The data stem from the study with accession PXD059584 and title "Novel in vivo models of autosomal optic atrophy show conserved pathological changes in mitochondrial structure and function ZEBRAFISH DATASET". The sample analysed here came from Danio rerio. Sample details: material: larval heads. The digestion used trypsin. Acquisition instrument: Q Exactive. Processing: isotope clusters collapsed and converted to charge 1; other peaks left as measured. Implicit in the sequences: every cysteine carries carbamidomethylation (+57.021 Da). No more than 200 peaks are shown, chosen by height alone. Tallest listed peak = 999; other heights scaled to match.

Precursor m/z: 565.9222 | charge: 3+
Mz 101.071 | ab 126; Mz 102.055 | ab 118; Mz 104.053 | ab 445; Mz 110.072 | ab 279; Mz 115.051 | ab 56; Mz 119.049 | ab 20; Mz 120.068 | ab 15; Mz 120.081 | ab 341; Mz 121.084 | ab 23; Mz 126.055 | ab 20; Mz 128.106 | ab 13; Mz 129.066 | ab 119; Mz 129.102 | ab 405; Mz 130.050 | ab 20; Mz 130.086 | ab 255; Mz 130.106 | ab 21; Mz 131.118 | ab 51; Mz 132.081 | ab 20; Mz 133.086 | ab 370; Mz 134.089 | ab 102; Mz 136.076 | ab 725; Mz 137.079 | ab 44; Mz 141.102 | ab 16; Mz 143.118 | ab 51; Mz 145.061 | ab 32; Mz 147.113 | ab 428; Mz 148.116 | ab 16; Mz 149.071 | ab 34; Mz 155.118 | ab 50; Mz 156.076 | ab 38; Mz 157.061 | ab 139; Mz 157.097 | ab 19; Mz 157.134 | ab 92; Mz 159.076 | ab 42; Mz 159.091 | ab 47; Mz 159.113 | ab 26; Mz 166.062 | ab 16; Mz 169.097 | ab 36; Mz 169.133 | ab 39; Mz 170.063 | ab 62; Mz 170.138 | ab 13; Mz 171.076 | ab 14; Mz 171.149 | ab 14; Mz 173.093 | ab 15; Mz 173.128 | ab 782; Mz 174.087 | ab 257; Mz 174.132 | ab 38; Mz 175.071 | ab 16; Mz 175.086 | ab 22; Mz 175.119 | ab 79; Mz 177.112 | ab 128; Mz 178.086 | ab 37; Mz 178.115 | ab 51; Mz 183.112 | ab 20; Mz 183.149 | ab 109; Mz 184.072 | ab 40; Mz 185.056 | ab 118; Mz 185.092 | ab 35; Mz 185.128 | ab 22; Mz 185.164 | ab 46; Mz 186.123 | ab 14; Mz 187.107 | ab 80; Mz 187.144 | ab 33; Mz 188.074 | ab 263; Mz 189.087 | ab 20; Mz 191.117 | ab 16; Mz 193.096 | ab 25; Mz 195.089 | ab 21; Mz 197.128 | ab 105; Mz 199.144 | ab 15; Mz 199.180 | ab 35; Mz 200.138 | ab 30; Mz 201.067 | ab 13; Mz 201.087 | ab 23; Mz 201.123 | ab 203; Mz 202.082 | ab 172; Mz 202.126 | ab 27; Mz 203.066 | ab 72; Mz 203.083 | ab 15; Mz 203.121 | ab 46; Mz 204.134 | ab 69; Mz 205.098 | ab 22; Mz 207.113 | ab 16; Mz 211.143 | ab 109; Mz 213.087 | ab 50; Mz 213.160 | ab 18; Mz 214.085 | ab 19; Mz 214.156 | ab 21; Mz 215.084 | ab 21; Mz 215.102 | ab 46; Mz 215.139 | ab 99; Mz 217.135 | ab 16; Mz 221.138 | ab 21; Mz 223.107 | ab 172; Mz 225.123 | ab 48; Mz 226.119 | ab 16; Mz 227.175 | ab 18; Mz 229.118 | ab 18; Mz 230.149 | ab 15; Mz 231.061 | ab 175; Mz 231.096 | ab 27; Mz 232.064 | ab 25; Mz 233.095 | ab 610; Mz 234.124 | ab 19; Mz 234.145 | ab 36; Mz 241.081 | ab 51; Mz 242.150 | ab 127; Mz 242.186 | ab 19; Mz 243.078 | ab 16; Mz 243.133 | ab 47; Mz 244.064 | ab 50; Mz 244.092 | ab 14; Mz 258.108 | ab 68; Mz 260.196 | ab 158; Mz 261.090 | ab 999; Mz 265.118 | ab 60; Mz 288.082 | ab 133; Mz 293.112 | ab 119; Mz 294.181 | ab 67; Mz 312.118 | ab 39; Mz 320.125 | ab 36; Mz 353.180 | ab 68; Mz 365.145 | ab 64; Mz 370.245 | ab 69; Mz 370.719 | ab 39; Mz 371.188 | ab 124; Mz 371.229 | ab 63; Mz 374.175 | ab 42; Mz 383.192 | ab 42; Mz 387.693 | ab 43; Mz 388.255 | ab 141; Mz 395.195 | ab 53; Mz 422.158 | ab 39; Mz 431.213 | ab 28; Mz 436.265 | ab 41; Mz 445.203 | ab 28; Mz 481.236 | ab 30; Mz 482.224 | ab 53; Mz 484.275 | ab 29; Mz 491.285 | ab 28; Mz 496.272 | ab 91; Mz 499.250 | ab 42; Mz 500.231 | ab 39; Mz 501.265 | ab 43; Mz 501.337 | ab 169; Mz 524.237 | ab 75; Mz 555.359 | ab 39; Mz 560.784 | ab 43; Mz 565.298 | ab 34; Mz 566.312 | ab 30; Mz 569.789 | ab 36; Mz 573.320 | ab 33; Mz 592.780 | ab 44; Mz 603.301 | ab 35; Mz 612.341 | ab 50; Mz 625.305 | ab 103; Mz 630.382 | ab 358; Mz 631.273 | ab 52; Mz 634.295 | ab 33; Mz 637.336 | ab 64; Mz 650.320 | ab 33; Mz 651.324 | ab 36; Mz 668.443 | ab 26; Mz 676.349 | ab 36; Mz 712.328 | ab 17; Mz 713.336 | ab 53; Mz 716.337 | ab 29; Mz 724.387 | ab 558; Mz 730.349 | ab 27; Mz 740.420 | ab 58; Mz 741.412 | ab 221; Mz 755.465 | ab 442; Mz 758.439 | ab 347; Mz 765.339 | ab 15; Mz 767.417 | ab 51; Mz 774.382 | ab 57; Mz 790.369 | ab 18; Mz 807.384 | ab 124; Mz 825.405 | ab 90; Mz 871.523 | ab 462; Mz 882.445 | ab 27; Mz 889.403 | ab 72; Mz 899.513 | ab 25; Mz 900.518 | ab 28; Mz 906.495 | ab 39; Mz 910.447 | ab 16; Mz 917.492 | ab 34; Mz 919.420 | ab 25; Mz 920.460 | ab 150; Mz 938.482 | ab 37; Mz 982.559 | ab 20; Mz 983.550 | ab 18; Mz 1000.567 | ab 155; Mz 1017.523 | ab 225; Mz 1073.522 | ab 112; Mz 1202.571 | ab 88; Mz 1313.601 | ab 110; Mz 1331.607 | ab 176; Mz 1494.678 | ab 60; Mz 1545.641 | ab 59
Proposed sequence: NSYEEALDHLETM(+15.99)K
P(correct): 0.99
Backbone bonds with an ion: 9 of 13
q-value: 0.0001
Protein match: Myosin heavy chain 7 (myh7, F1QZW1)
Protein's organism: Danio rerio
Order not shown by the fragments: N1-S2, A6-L7, H9-L10, T12-M13
Fragment matches: 102.055 imm E; 104.053 imm M; 110.072 imm H; 129.102 y(1)-H2O; 130.086 y(1)-NH3; 130.106 y(1)-H2O iso1; 136.076 imm Y; 137.079 imm Y iso1; 147.113 y(1); 148.116 y(1) iso1; 174.087 a(2); 184.072 b(2)-H2O; 185.056 b(2)-NH3; 202.082 b(2); 203.083 b(2) iso1; 230.149 y(2)-CH4SO; 365.145 b(3); 387.693 y(6)++; 395.195 y(3); 422.158 internal YEE; 445.203 y(7)++; 481.236 internal HLET; 524.237 y(4); 573.320 y(5)-CH4SO; 592.780 y(10)-H2O++; 774.382 y(6); 825.405 y(7)-CH4SO; 889.403 y(7); 1073.522 y(9); 1202.571 y(10); 1313.601 y(11)-H2O; 1331.607 y(11); 1494.678 y(12)